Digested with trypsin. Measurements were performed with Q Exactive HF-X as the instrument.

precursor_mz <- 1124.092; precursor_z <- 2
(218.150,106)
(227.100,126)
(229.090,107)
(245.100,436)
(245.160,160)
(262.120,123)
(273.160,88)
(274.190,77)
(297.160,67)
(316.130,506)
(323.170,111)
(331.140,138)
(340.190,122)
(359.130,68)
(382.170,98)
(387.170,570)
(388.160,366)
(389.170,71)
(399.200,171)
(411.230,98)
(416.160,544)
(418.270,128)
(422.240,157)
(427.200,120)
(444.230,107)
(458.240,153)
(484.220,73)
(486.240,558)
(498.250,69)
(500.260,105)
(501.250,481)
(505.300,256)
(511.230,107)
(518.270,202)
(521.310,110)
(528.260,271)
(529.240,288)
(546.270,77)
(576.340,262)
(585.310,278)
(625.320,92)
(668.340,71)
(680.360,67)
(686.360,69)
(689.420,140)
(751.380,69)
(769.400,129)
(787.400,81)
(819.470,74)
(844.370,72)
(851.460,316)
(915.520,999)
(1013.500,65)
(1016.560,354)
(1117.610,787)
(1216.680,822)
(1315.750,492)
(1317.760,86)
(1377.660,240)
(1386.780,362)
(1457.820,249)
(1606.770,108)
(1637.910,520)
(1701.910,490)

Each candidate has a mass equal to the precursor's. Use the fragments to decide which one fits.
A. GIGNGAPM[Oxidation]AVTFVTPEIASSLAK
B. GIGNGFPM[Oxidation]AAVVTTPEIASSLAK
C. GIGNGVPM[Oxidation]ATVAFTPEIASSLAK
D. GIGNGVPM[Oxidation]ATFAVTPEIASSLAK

Option B.

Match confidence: 99%
What each peak is:
  218.150 y2+
  340.190 int(PEI)
  382.170 b5-NH3+
  387.170 int(PM[Oxidation]AA)
  399.200 b5+
  418.270 y4+
  486.240 int(PM[Oxidation]AAV)
  505.300 y5+
  518.270 a6+
  528.260 b6-H2O+
  529.240 b6-NH3+
  546.270 b6+
  576.340 y6+
  585.310 int(PM[Oxidation]AAVV)
  689.420 y7+
  844.370 b9-NH3+
  851.460 y17++
  915.520 y9+
  1013.500 b11-H2O+
  1016.560 y10+
  1117.610 y11+
  1216.680 y12+
  1315.750 y13+
  1386.780 y14+
  1457.820 y15+
  1637.910 y17-CH4SO+
  1701.910 y17+